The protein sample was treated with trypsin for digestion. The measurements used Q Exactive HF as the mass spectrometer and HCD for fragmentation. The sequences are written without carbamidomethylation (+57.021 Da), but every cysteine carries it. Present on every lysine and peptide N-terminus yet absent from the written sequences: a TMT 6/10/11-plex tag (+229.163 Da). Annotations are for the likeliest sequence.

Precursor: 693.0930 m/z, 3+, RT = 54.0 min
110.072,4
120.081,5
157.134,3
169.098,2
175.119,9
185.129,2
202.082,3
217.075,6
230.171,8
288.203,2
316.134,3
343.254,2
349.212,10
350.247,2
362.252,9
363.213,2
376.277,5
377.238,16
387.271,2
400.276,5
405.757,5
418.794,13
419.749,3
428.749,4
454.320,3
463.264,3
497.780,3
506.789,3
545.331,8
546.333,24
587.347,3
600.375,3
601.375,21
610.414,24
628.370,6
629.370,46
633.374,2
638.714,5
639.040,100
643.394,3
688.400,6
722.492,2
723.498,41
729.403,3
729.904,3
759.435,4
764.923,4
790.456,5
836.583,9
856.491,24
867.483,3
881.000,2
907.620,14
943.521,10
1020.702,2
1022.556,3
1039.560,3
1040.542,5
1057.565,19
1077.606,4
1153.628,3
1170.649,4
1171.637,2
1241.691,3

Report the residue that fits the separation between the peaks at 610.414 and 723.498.
Here the gap is 113.084, a match for leucine or isoleucine (L/I) with its residue mass of 113.084.

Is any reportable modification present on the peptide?
No, there is none to report.

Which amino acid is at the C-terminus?
Arginine [R].

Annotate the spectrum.
175.119: y1
288.203: y2
387.271: y3
587.347: y5
688.400: y6
759.435: y7
856.491: y8
428.749: y8²⁺
943.521: y9
1057.565: y10
1170.649: y11
1241.691: y12
400.276: b2
610.414: b4
723.498: b5
836.583: b6
907.620: b7
1020.702: b8
463.264: y9-H2O²⁺
1039.560: y10-H2O
1040.542: y10-NH3
1153.628: y11-NH3
230.171: whole tag

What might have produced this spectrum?
* GLPLILAINSPATAEVIR: 99%

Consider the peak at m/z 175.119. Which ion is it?
m/z 175.119: y1, the last residue (R), charge 1+.

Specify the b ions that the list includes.
b2, b4, b5, b6, b7 and b8.